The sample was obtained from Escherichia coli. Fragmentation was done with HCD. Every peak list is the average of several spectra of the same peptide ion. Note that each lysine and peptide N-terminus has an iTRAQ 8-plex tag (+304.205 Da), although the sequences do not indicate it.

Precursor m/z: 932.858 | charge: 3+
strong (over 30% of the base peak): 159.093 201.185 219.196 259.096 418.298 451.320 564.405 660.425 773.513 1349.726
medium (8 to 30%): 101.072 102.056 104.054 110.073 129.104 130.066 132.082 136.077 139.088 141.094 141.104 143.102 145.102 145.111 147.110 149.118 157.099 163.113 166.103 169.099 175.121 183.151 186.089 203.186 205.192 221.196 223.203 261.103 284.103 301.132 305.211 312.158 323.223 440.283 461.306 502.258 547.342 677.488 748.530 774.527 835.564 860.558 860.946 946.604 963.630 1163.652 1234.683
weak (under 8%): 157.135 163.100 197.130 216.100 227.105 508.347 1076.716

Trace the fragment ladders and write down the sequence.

For precursor m/z 932.858 and charge 3+: neutral mass 2795.552 Da.

Reading the y ions from the C-terminus, with water plus a proton (19.018) as the start:
y1 451.320: +432.302 = K(+304.21)
y2 564.405: +113.085 = L/I
y3 677.488: +113.083 = L/I
y4 748.530: +71.042 = A
y5 835.564: +87.034 = S
y6 963.630: +128.066 = Q
y7 1076.716: +113.086 = L/I
Subtract the last y ion from the whole peptide (MH+): 1719.84 = a stretch of undetermined residues

b series, reading in from the N-terminus, initial value a proton (1.007):
b1 418.298: +417.291 = L/I with the terminal +304.21
b2 547.342: +129.044 = E
b3 660.425: +113.083 = L/I
b4 773.513: +113.088 = L/I
b5 860.558: +87.045 = S
b? 1163.652: +303.094 = a stretch of undetermined residues
b? 1234.683: +71.031 = A
b? 1349.726: +115.043 = D

Given the precursor mass, the b ion at 1349.726 and the y ion at 1076.716 break bonds that are 371.12 apart: a stretch of undetermined residues

Result: LELLS[gap 303.094]AD[gap 371.12]LQSALLK, incomplete where a mass is shown. Any L could be I.

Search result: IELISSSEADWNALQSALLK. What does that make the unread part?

303.094 Da is SSE, whose residues add up to 303.107.
371.12 Da is WNA, whose residues add up to 371.159.
Calculated mass 2795.553 Da; observed 2795.552 Da.

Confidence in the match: very strong, 99%
Matched peaks:
y1+ +K: 451.320
y2+ +L: 564.405
y3+ +L: 677.488
y4+ +A: 748.530
y5+ +S: 835.564
y6+ +Q: 963.630
y7+ +L: 1076.716
b1+ +I: 418.298
b2+ +E: 547.342
b3+ +L: 660.425
b4+ +I: 773.513
b5+ +S: 860.558
b8+ +SSE: 1163.652
b9+ +A: 1234.683
b10+ +D: 1349.726
y6-NH3+: 946.604
imm Q: 101.072
imm E: 102.056
imm W: 159.093
intact tag: 305.211
b4+ iso1: 774.527